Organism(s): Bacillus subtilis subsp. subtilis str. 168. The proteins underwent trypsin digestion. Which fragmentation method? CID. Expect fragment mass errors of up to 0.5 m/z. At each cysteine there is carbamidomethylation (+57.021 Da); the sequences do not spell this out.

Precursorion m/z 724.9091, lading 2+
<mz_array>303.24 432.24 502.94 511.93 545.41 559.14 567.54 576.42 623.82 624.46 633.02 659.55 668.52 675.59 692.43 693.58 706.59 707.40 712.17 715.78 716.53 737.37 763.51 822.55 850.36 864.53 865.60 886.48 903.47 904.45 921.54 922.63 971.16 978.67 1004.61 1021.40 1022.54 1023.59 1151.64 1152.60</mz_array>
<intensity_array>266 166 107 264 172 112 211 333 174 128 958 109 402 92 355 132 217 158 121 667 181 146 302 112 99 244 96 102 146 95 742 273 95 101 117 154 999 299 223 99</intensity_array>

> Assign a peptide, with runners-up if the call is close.
LALETGTAFIEKR (near certain)

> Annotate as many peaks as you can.
303.24  y2
432.24  y3
545.41  y4
692.43  y5
763.51  y6
864.53  y7
921.54  y8
1022.54  y9
511.93  y9 2+
1151.64  y10
576.42  y10 2+
633.02  y11 2+
668.52  y12 2+
1004.61  y9-H2O
502.94  y9-H2O 2+
659.55  y12-H2O 2+
886.48  b9-H2O
715.78  parent-H2O 2+
693.58  y5 isotope
865.60  y7 isotope
922.63  y8 isotope
1023.59  y9 isotope
1152.60  y10 isotope